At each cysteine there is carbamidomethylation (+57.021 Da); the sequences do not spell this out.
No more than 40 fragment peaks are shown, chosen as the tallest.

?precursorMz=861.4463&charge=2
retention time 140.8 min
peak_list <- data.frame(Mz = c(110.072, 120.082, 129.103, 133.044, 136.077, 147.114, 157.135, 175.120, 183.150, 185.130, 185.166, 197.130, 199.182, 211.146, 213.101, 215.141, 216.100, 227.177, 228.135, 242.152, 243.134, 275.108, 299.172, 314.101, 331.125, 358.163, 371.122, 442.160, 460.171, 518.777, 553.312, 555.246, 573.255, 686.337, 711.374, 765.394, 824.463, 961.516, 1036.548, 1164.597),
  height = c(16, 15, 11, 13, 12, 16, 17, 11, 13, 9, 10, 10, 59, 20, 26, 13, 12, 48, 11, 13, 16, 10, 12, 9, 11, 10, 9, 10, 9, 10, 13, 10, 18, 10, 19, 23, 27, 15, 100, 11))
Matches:
1. LLQ[Deamidated]DSGAPDGTLNIIHG (confidence 90%)
Modifications: deamidation on Q3; Precursor error: +8.6 ppm; Cleavages seen: 6 of 16; Protein match: Methylmalonate-semialdehyde/malonate-semialdehyde dehydrogenase [acylating], mitochondrial (ALDH6A1, Q02252); Residues: 224-240; Species: Homo sapiens; Observed mass: 1720.878 Da
Peak labels: 213.101 (y(2)), 553.312 (y(5)), 824.463 (y(8)), 1036.548 (y(10)), 518.777 (y(10)++), 1164.597 (y(12)), 227.177 (b(2)), 686.337 (b(7)), 765.394 (b(8)-H2O), 199.182 (a(2)), 197.130 (internal TL-H2O), 215.141 (internal TL), 216.100 (internal SGA), 228.135 (internal LN), 243.134 (internal LQ[Deamidated]), 331.125 (internal DSGA), 358.163 (internal LQ[Deamidated]D), 110.072 (imm(H))

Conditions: The sample was prepared from Homo sapiens. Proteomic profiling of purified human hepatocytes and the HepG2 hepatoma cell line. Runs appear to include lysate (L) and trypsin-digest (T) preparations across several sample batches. Sample conditions: method: Q Exactive, LC-MS/MS. The spectra were recorded with HCD fragmentation.